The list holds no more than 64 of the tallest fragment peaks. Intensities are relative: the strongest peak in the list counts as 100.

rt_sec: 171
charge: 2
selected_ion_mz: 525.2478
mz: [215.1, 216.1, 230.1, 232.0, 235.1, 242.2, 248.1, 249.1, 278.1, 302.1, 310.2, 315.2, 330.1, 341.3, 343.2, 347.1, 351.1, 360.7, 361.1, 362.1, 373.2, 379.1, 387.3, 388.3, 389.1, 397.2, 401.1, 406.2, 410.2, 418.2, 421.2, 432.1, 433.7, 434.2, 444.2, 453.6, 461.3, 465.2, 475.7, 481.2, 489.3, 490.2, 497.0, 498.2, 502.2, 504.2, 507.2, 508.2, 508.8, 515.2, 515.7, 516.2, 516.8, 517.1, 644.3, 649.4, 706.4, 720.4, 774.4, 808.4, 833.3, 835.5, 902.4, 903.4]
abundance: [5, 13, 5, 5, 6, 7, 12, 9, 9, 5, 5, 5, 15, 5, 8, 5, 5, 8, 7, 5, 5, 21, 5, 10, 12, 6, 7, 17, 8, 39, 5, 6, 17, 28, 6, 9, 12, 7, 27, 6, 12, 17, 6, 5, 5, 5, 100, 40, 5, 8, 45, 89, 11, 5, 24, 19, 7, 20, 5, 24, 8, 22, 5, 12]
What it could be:
1. VDDAKDQMK, 99%
PTMs: none
Monoisotopic mass: 1048.4859 Da
Share of listed intensity explained: 38%
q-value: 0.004
Protein match: TIR domain-containing protein (AB1Y20_013574, A0AB34IFY8)
Residues: 209-217
Taxon: Prymnesium parvum
Precursor neutral mass: 1048.481 Da
Residues whose order the peaks leave open: K5-D6
What each peak is: y2 at 278.1, y3 at 406.2, y5 at 649.4, y6 at 720.4, y6++ at 360.7, y7 at 835.5, y7++ at 418.2, y8++ at 475.7, b2 at 215.1, b3 at 330.1, b4 at 401.1, b6 at 644.3, b8 at 903.4, y3-H2O at 388.3, y4-NH3 at 504.2, a3 at 302.1, a4 at 373.2, precursor-H2O++ at 516.2

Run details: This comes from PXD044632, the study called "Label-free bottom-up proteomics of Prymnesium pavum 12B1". Origin (species): Prymnesium parvum. Sample details: strain: 12B1; material: lyophilized cell pellet; extract: tryptic peptides (urea/SDS lysate). The proteins were cleaved with trypsin. The measurements used Orbitrap Fusion as the mass spectrometer and CID for fragmentation. Fragment m/z values are accurate only to about 0.5.